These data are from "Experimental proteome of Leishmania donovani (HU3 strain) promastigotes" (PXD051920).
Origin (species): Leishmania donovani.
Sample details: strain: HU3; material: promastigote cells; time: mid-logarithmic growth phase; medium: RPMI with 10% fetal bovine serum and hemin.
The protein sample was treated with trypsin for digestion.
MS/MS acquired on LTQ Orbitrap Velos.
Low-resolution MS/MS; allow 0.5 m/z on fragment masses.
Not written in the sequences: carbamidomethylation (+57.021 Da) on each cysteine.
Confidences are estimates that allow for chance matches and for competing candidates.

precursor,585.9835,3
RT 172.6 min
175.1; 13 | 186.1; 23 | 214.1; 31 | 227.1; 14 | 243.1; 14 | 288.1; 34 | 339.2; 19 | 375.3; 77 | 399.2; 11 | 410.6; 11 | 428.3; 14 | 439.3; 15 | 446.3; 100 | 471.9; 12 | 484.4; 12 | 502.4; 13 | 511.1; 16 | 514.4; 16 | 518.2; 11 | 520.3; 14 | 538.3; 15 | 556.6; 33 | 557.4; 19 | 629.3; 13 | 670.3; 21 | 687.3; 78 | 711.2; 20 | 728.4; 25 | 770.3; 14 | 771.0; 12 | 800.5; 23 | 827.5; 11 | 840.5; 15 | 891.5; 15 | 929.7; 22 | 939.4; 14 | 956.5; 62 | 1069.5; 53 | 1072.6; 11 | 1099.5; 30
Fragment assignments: 175.1 [y1 +R] | 288.1 [y2 +L] | 375.3 [y3 +S] | 446.3 [y4 +A] | 687.3 [y6 +LQ] | 800.5 [y7 +L] | 929.7 [y8 +E] | 214.1 [b2 +NV] | 629.3 [b6] | 728.4 [b7 +V] | 827.5 [b8 +V] | 956.5 [b9 +E] | 1069.5 [b10 +L] | 428.3 [y4-H2O] | 939.4 [b9-NH3] | 186.1 [a2]
Hits:
* NVEGNDVVELLQASLR | 99%
Elemental formula: C74H126N22O27
Calculated monoisotopic mass: 1754.9163 Da
Mass error: +7.1 ppm
Bond coverage: 10 of 15
Order taken from the database: N1-V2, E3-D6, L11-Q12